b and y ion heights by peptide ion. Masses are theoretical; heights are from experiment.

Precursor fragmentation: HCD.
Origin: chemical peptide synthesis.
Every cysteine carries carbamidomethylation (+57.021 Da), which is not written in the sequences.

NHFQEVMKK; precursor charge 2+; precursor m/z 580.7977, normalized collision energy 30
147.113	52	y1
252.109	96	b2
275.208	26	y2
399.178	16	b3
406.248	16	y3
505.317	6	y4
523.776	51	y8²⁺
527.236	7	b4
634.359	4	y5
656.279	22	b5
755.347	31	b6
762.418	29	y6
886.388	26	b7
909.486	100	y7
1014.483	6	b8

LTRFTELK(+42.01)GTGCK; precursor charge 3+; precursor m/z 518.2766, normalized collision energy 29
147.113	7	y1
215.139	3	b2
307.143	5	y2
346.673	13	y6²⁺
364.165	13	y3
371.240	3	b3
374.703	4	b6²⁺
403.215	9	y7²⁺
465.213	12	y4
516.298	2	b8²⁺
522.234	100	y5
619.356	6	b5
669.845	8	y11²⁺
692.340	37	y6
720.369	21	y12²⁺
748.399	45	b6
805.424	8	y7
861.483	18	b7
934.466	1	y8
1031.588	2	b8

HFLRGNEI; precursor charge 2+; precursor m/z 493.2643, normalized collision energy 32
132.102	11	y1
285.135	28	b2
363.196	7	b6²⁺
398.219	2	b3
427.717	23	b7²⁺
588.310	14	y5
701.394	58	y6
725.384	13	b6
848.462	100	y7
854.427	10	b7

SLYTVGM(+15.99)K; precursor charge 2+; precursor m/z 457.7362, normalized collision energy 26
147.113	2	y1
201.123	35	b2
294.148	2	y2
351.170	15	y3
357.678	12	y6²⁺
364.187	4	b3
450.238	19	y4
465.234	2	b4
551.286	38	y5
714.349	100	y6
827.433	1	y7

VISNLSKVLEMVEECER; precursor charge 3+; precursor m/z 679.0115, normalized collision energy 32
175.119	16	y1
213.160	49	b2
300.192	6	b3
304.162	6	y2
411.177	3	y6²⁺
414.235	7	b4
464.192	21	y3
476.697	1	y7²⁺
527.319	9	b5
542.324	6	b10²⁺
593.235	43	y4
614.351	3	b6
711.342	9	y11²⁺
722.277	100	y5
742.446	17	b7
754.858	13	y12²⁺
811.400	5	y13²⁺
821.346	53	y6
841.514	14	b8
868.421	9	y14²⁺
911.937	78	y15²⁺
952.386	41	y7
954.598	5	b9
968.479	8	y16²⁺
1081.429	39	y8
1083.641	13	b10
1194.513	45	y9
1214.681	5	b11
1293.581	24	y10
1421.676	4	y11
1508.708	4	y12